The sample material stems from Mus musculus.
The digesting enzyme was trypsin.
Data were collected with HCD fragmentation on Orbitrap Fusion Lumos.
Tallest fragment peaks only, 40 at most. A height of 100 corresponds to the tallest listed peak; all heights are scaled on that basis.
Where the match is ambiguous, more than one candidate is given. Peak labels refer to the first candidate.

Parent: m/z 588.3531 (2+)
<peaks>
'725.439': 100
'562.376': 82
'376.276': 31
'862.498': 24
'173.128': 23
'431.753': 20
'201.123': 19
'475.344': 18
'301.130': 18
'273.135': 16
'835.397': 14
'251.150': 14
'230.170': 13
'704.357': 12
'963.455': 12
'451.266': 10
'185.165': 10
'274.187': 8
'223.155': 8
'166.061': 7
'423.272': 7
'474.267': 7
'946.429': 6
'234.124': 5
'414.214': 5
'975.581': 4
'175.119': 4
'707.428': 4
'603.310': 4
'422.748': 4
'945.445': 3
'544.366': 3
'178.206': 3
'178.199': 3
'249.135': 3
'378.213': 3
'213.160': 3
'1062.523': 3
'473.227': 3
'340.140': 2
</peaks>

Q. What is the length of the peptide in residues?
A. Residue count: 8.

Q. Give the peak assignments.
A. 376.276 = y(1) +K[TMT6plex]; 475.344 = y(2) +V; 562.376 = y(3) +S; 725.439 = y(4) +Y; 862.498 = y(5) +H; 431.753 = y(5) 2+; 975.581 = y(6) +I; 201.123 = b(2) +TV; 451.266 = b(4) +IH; 544.366 = y(3)-H2O; 707.428 = y(4)-H2O; 422.748 = y(5)-H2O 2+; 173.128 = a(2); 423.272 = a(4); 185.165 = int VI-CO; 213.160 = int VI; 223.155 = int IH-CO; 251.150 = int IH; 273.135 = int HY-CO; 301.130 = int HY; 414.214 = int IHY; 230.170 = cleaved tag

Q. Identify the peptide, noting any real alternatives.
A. TVIHYSVK[TMT6plex]
Match confidence: 99%

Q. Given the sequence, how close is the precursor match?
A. By calculation the m/z is 588.3529, which means an error of +0.3 ppm.